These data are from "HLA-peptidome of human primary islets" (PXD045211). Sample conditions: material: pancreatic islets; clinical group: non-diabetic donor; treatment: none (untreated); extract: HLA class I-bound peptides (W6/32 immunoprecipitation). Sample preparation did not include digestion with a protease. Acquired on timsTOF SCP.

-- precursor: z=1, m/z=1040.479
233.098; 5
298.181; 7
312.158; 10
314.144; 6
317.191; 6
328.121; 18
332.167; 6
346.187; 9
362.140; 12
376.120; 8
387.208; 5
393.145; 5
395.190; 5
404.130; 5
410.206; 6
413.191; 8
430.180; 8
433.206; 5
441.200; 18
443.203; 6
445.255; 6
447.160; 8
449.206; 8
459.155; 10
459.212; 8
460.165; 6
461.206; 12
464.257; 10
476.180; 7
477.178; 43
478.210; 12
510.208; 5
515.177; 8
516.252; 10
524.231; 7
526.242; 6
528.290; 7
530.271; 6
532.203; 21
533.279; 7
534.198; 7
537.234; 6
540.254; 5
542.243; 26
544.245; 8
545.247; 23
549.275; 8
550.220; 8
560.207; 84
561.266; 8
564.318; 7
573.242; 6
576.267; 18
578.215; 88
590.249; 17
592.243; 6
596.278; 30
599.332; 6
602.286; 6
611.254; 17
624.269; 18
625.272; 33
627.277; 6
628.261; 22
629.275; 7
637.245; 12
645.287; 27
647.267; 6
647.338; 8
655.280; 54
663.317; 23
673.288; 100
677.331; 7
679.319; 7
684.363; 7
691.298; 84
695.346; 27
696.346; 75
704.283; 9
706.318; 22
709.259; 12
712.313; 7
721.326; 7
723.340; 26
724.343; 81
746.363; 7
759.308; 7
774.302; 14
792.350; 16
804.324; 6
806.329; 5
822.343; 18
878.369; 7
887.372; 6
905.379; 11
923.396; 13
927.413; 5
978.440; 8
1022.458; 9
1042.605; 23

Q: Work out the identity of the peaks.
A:
564.318 → y(5)
679.319 → y(6) +D
233.098 → b(2) +TM
362.140 → b(3) +E
477.178 → b(4) +D
578.215 → b(5) +T
691.298 → b(6) +L
822.343 → b(7) +M
923.396 → b(8) +T
332.167 → y(3)-H2O
445.255 → y(4)-H2O
459.155 → b(4)-H2O
560.207 → b(5)-H2O
673.288 → b(6)-H2O
804.324 → b(7)-H2O
905.379 → b(8)-H2O
550.220 → a(5)
1022.458 → p-H2O
346.187 → internal TLM
376.120 → internal MED
459.212 → internal EDTL
461.206 → internal DTLM
460.165 → b(4)-H2O isotope

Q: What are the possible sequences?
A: TMEDTLMTV
Match confidence: 99%
Runners-up: none in contention

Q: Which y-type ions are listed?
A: y5 and y6.

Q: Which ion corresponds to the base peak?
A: The m/z 673.288 peak is b(6)-H2O, meaning the first 6 residues (TMEDTL), charge 1+ after loss of water.

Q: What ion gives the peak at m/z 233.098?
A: The signal at m/z 233.098 is annotated b(2): the first 2 residues (TM), charge 1+.

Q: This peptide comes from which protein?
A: Arfaptin-2 (ARFIP2, P53365), residues 217 to 225.